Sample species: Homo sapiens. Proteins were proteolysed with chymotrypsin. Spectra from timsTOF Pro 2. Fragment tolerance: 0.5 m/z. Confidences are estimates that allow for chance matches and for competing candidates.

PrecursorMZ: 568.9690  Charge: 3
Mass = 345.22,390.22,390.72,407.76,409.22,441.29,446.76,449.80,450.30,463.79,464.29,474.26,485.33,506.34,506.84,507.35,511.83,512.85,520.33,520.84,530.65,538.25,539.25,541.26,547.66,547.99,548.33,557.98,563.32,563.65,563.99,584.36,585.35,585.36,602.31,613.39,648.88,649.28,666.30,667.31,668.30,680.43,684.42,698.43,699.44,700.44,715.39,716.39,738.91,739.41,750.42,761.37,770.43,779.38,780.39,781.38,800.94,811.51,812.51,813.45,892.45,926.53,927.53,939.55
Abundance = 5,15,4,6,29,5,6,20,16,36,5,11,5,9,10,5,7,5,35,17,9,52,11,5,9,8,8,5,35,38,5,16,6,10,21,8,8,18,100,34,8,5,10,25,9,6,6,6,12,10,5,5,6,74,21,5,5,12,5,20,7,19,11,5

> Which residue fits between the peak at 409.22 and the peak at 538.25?
The interval measures 129.03 and matches glutamate (E), residue mass 129.04.

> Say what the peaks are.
{"y3 +SRM[+15.9949]": 409.22, "y4 +E": 538.25, "y5 +Q": 666.30, "y6 +L": 779.38, "y7 +I": 892.45, "y7^2+": 446.76, "y12^2+": 738.91, "y13^3+ +I": 530.65, "b4": 485.33, "b5 +Q": 613.39, "b6 +A": 684.42, "b7 +E": 813.45, "b8 +I": 926.53, "b8^2+": 463.79, "b9^2+ +L": 520.33, "b10^2+ +Q": 584.36, "b11^2+ +E": 648.88, "b13^2+ +SR": 770.43, "y6^2+ or b10^3+": 390.22, "precursor-H2O^3+": 563.32, "y4 isotope": 539.25, "y5 isotope": 667.31, "y6 isotope": 780.39, "b8 isotope": 927.53}

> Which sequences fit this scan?
DIKKQAEILQESRM[+15.9949]
Confidence in the match: secure